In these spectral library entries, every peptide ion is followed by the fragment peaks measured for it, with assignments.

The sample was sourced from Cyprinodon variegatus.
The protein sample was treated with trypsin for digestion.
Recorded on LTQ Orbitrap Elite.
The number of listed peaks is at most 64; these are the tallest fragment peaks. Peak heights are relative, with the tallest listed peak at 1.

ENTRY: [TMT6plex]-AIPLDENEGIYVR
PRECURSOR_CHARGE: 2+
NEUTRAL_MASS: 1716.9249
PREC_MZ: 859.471
- Peak: 103.473 / 0.06
- Peak: 136.076 / 0.15 Y immonium
- Peak: 157.134 / 0.06
- Peak: 163.059 / 0.06
- Peak: 173.150 / 0.06
- Peak: 175.119 / 0.24 y1
- Peak: 230.170 / 0.67 intact tag
- Peak: 235.144 / 0.07
- Peak: 251.247 / 0.54
- Peak: 251.881 / 0.07
- Peak: 253.241 / 0.50
- Peak: 255.248 / 0.73
- Peak: 255.261 / 0.49
- Peak: 257.162 / 0.09 y2-NH3
- Peak: 257.255 / 0.17
- Peak: 257.268 / 0.25
- Peak: 259.262 / 0.11
- Peak: 259.275 / 0.13
- Peak: 273.212 / 0.55 a1
- Peak: 276.166 / 0.19
- Peak: 301.207 / 1.00 b1
- Peak: 312.155 / 0.06
- Peak: 316.518 / 0.06
- Peak: 326.171 / 0.15 internal PLD
- Peak: 329.237 / 0.07
- Peak: 331.219 / 0.12
- Peak: 334.177 / 0.06 internal GIY
- Peak: 376.276 / 0.08
- Peak: 384.626 / 0.06
- Peak: 386.297 / 0.15 a2
- Peak: 414.292 / 0.29 b2
- Peak: 429.089 / 0.35
- Peak: 445.720 / 0.07
- Peak: 455.214 / 0.11 internal PLDE
- Peak: 525.230 / 0.06
- Peak: 582.717 / 0.07
- Peak: 593.128 / 0.06
- Peak: 597.284 / 0.07
- Peak: 607.356 / 0.22 y5
- Peak: 624.422 / 0.07 b4
- Peak: 658.395 / 0.13
- Peak: 739.453 / 0.18 b5
- Peak: 772.011 / 0.09
- Peak: 791.810 / 0.07
- Peak: 822.699 / 0.06
- Peak: 836.393 / 0.07
- Peak: 850.435 / 0.15 y7
- Peak: 871.951 / 0.08
- Peak: 979.487 / 0.27 y8
- Peak: 980.475 / 0.09
- Peak: 1036.289 / 0.08
- Peak: 1060.519 / 0.20
- Peak: 1148.207 / 0.09
- Peak: 1228.512 / 0.09
- Peak: 1230.321 / 0.09
- Peak: 1284.084 / 0.10
- Peak: 1304.648 / 0.63 y11
- Peak: 1387.847 / 0.09
- Peak: 1462.882 / 0.10
- Peak: 1488.776 / 0.11
- Peak: 1561.778 / 0.14
- Peak: 1562.800 / 0.28
- Peak: 1580.383 / 0.11
- Peak: 1591.568 / 0.12
Confidence: 0.99

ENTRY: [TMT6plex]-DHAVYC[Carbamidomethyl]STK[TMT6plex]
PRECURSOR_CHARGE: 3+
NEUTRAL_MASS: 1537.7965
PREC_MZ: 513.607
- Peak: 110.070 / 0.04 H immonium
- Peak: 133.043 / 0.05 C(cam) immonium
- Peak: 136.076 / 0.22 Y immonium
- Peak: 173.150 / 0.03
- Peak: 175.156 / 0.01
- Peak: 181.097 / 0.03
- Peak: 186.153 / 0.02
- Peak: 207.113 / 0.01
- Peak: 220.075 / 0.01
- Peak: 227.133 / 0.01
- Peak: 229.167 / 0.01
- Peak: 230.170 / 0.23 intact tag
- Peak: 235.144 / 0.01
- Peak: 241.130 / 0.01
- Peak: 251.247 / 0.29
- Peak: 253.242 / 0.27
- Peak: 255.249 / 0.53
- Peak: 255.261 / 0.21
- Peak: 257.255 / 0.17
- Peak: 257.268 / 0.15
- Peak: 261.269 / 0.09
- Peak: 300.205 / 0.01
- Peak: 308.201 / 0.01
- Peak: 326.684 / 0.02 b4^2
- Peak: 330.234 / 0.02
- Peak: 345.197 / 0.16 b1
- Peak: 358.229 / 0.03
- Peak: 376.275 / 0.14 y1
- Peak: 399.271 / 0.01
- Peak: 429.089 / 0.02
- Peak: 442.315 / 0.02
- Peak: 444.567 / 0.02
- Peak: 445.789 / 0.78
- Peak: 454.261 / 0.42 a2
- Peak: 477.324 / 0.13 y2
- Peak: 481.250 / 0.01
- Peak: 482.256 / 1.00 b2
- Peak: 505.319 / 0.01
- Peak: 521.290 / 0.01
- Peak: 525.298 / 0.16 a3
- Peak: 545.416 / 0.01
- Peak: 552.288 / 0.01
- Peak: 553.293 / 0.61 b3
- Peak: 564.355 / 0.21 y3
- Peak: 624.366 / 0.13 a4
- Peak: 652.361 / 0.10 b4
- Peak: 668.385 / 0.03
- Peak: 724.386 / 0.11 y4
- Peak: 796.442 / 0.02
- Peak: 862.542 / 0.03
- Peak: 867.479 / 0.02
- Peak: 868.473 / 0.05
- Peak: 870.486 / 0.17
- Peak: 887.450 / 0.05 y5
- Peak: 1025.602 / 0.38
Confidence: 0.99